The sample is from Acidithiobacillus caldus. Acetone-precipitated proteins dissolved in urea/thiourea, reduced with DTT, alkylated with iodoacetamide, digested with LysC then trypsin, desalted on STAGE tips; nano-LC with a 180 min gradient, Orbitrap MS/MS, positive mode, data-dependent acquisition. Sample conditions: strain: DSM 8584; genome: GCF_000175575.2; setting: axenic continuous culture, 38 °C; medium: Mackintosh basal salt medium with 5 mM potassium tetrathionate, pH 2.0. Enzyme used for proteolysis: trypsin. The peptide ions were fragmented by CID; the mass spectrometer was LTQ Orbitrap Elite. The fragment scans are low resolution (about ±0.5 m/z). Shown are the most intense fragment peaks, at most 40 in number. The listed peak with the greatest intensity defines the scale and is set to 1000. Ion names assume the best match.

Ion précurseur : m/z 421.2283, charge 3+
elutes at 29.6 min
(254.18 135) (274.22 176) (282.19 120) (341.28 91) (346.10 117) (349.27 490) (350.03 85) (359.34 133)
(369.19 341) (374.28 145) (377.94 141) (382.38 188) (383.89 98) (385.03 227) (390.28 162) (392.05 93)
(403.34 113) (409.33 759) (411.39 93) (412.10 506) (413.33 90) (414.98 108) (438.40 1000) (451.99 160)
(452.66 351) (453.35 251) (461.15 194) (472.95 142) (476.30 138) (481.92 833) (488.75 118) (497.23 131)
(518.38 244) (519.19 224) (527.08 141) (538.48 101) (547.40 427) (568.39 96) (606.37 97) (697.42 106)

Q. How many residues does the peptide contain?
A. 12 amino acid residues.

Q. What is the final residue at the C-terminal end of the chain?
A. That is lysine (K).

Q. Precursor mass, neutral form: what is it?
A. M = (m/z − 1.00728) × 3 = 1260.663 Da.

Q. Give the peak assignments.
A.
282.19: b3-H2O+
349.27: b7-H2O++
369.19: b4-H2O+
374.28: y7++
438.40: y8++
476.30: y4+
481.92: y9++
497.23: b5-H2O+
538.48: y10++
547.40: y5+

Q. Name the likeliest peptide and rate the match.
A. EGISKAEAESIK
Match probability: 99%
Could also be: none found

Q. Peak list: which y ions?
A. y4, y5, y7, y8, y9 and y10.

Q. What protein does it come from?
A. Large ribosomal subunit protein bL12 (rplL, A0A1E7YXN8), residues 105 to 116.